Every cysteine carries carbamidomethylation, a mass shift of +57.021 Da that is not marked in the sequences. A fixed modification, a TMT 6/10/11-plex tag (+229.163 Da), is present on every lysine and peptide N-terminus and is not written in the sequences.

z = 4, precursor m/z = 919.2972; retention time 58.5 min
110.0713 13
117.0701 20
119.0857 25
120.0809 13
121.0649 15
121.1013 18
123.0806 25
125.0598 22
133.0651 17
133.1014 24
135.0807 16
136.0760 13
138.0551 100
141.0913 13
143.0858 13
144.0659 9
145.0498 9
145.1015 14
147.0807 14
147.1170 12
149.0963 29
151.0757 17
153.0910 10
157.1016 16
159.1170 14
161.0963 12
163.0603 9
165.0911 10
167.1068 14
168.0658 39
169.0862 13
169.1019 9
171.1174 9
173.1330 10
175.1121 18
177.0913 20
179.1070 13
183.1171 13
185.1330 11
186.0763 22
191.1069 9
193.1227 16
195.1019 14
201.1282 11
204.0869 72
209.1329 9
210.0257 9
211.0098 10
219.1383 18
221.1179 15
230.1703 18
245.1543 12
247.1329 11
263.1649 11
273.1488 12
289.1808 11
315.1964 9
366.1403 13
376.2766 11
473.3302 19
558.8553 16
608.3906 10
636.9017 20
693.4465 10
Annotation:
376.2766	y(1) +K
473.3302	y(2) +P
558.8553	b(6)++
608.3906	b(7)++ +V
636.9017	b(8)++ +G
693.4465	b(9)++ +I
230.1703	intact tag
Ranking: {"VKISTEVGITNVDLSTVDKDQSIAPK": 0.60}

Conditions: Source organism: Mus musculus. Digestion enzyme: trypsin. Recorded with HCD fragmentation (instrument: Orbitrap Exploris 240).